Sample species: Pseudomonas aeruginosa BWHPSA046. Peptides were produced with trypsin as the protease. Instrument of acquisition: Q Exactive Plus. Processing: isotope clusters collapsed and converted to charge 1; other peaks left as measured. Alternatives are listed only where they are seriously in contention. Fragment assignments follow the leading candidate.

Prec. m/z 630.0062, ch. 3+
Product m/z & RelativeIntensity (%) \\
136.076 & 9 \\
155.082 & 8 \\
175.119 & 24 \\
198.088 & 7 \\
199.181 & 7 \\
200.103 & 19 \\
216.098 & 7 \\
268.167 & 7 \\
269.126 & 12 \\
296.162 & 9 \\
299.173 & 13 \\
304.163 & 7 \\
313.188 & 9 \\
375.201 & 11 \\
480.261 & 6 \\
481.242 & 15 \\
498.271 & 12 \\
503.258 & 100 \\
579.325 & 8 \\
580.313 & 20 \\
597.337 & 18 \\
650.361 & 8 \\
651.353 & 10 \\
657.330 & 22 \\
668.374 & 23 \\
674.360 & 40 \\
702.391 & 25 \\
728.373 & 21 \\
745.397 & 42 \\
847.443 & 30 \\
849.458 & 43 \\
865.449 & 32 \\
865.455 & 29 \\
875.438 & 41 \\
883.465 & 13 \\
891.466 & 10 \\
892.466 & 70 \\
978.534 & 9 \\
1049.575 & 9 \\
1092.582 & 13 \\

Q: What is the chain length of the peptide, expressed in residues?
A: A total of 18 residues.

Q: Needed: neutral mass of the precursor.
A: The calculation (m/z − 1.00728) × 3 returns 1886.997 Da.

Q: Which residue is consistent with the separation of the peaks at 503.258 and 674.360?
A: They sit 171.102 apart, and that matches lysine (K) with carbamylation (residue mass 171.101).

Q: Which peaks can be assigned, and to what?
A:
m/z 175.119: y1
m/z 304.163: y2
m/z 375.201: y3
m/z 503.258: y5
m/z 674.360: y6
m/z 745.397: y7
m/z 892.466: y8
m/z 1092.582: y10
m/z 200.103: b2
m/z 313.188: b3
m/z 498.271: b5
m/z 597.337: b6
m/z 668.374: b7
m/z 883.465: b9
m/z 657.330: y6-NH3
m/z 728.373: y7-NH3
m/z 875.438: y8-NH3
m/z 296.162: b3-NH3
m/z 480.261: b5-H2O
m/z 481.242: b5-NH3
m/z 579.325: b6-H2O
m/z 580.313: b6-NH3
m/z 650.361: b7-H2O
m/z 651.353: b7-NH3
m/z 865.455: b9-H2O
m/z 978.534: b10-H2O
m/z 198.088: QS-H2O internal
m/z 216.098: QS internal
m/z 299.173: IGQ internal

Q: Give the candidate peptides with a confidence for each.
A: QAIGQVAQSLFAK[Carbamyl]GAAER
Conf.: fairly high, 90%

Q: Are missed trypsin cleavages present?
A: The peptide contains none.

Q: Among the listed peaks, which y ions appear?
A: y1, y2, y3, y5, y6, y7, y8 and y10.

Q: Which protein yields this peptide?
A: Arginine deiminase (arcA, P13981), residues 247 to 264.